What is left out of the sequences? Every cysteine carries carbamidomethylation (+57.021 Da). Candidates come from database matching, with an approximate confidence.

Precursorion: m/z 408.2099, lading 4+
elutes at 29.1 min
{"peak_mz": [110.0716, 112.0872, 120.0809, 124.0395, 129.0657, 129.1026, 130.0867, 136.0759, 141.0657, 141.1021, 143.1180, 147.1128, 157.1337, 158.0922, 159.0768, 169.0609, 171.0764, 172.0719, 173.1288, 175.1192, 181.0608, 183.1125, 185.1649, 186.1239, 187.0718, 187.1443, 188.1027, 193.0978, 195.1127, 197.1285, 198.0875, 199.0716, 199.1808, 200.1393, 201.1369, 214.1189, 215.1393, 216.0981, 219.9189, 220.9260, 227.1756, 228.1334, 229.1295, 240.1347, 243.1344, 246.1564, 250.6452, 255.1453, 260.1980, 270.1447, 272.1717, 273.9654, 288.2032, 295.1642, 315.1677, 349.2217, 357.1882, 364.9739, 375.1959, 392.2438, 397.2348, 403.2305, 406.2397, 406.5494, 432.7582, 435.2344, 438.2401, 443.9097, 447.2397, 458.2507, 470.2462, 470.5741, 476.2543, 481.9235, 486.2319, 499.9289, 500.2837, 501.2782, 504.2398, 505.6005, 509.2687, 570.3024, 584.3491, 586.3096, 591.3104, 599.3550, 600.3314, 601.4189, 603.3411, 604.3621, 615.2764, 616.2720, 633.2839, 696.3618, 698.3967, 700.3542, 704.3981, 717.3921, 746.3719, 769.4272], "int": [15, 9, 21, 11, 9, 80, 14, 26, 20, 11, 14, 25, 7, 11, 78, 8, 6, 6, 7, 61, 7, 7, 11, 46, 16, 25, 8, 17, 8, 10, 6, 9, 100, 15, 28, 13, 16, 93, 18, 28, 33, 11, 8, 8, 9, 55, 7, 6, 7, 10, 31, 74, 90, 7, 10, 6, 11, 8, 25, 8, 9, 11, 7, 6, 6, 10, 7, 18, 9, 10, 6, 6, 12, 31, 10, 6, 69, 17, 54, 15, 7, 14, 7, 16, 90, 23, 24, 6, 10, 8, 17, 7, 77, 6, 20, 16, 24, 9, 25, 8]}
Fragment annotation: 112.0872: Imm-R-NH3 | 158.0922: y1-NH3 | 159.0768: a2 | 169.0609: b2-H2O | 175.1192: y1 | 187.0718: b2 | 188.1027: y3++ | 229.1295: y2-NH3 | 246.1564: y2 | 315.1677: int GEK | 357.1882: y3-H2O | 375.1959: y3 | 443.9097: y11+++ | 481.9235: y12+++ | 486.2319: y4-H2O | 504.2398: y4 | 505.6005: y13+++ | 570.3024: b5 | 615.2764: y5-H2O | 633.2839: y5 | 746.3719: y6
Call: DANLRGEKLEEEAR
Estimated probability: 99%
Alternative assignments: n/a
Monoisotopic mass: 1628.8118 Da; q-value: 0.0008; From protein: Tropomyosin (GEV33_004513, A0A8J6HQ45); Protein positions: 31-44; Neutral mass: 1628.810 Da

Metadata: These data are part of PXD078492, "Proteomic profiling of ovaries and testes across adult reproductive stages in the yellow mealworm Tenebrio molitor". Sample from Tenebrio molitor. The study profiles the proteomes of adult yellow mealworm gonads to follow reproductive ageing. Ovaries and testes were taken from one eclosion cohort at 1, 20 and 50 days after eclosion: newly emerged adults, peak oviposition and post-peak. Recorded for this sample: material: ovary; time: 1 days post-eclosion. Protein digestion was performed with trypsin. Instrument: Q Exactive HF, HCD.